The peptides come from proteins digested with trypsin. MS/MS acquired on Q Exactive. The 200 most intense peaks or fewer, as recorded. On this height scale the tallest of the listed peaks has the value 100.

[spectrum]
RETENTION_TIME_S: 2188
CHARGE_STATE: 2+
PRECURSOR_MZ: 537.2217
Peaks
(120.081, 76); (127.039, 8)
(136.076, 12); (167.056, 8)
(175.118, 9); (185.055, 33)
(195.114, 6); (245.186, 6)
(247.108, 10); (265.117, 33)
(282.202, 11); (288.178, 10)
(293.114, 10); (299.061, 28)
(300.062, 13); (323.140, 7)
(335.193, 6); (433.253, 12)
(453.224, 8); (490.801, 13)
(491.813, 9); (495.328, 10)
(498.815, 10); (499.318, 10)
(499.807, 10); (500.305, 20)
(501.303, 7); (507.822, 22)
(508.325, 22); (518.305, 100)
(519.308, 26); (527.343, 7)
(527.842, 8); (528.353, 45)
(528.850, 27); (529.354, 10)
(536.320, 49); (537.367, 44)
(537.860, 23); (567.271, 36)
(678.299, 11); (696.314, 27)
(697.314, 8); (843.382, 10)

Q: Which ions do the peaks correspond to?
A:
F immonium	120.08
y4+	567.27
y5+	696.31
y5-H2O+	678.30
y6+	843.38
y1+	175.12
y5+ 13C	697.31
y3+	453.22

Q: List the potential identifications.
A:
  DDFENFMR: 99%